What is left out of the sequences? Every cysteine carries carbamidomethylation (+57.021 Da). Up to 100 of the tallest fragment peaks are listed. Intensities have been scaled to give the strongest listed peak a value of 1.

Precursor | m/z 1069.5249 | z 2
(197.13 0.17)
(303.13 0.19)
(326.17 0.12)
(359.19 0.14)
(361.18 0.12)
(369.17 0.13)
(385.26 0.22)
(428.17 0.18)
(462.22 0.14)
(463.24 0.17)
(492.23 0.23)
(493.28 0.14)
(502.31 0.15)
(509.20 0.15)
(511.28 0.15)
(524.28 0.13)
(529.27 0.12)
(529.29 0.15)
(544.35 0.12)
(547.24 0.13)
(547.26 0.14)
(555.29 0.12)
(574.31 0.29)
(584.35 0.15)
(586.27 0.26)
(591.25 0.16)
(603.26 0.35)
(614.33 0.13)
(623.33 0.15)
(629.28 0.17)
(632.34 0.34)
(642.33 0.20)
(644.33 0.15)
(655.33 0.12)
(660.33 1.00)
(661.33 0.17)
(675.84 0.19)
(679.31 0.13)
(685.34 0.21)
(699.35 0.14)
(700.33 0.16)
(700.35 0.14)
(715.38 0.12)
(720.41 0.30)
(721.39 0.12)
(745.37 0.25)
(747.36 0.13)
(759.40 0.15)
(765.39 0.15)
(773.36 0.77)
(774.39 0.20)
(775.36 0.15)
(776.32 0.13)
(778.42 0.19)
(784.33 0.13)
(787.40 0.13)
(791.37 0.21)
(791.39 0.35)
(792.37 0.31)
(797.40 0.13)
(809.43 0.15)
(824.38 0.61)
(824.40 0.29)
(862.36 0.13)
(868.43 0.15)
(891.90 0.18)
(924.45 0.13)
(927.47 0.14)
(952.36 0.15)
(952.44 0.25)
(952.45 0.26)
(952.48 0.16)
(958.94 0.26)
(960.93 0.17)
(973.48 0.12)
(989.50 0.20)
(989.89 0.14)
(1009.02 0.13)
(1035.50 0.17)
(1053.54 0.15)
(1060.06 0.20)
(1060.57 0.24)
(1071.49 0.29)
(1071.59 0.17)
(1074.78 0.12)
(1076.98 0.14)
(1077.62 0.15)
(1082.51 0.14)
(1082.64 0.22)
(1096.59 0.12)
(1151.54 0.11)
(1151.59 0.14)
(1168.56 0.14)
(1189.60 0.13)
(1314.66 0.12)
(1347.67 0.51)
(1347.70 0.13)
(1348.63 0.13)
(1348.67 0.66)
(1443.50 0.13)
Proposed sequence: MSSLAGLMPVAQQPVYCASK (confidence 45%)
Neutral mass: 2137.035 Da
What each peak is: {"824.40": "y(7)", "952.45": "y(8)", "1151.54": "y(10)", "1347.67": "y(12)", "547.26": "b(6)", "660.33": "b(7)", "791.39": "b(8)", "1314.66": "b(13)", "787.40": "y(14)-H2O^2", "642.33": "b(7)-H2O", "773.36": "b(8)-H2O", "1168.56": "b(12)-H2O", "632.34": "a(7)", "359.19": "int SSLA", "524.28": "int PVAQQ", "1348.67": "y(12) 13C"}

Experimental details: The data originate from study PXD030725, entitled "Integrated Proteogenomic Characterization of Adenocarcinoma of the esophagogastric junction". In terms of species, the sample is from Homo sapiens. Conditions of this sample: material: esophagogastric junction tissue. The digesting enzyme was trypsin. The instrument used was autoflex.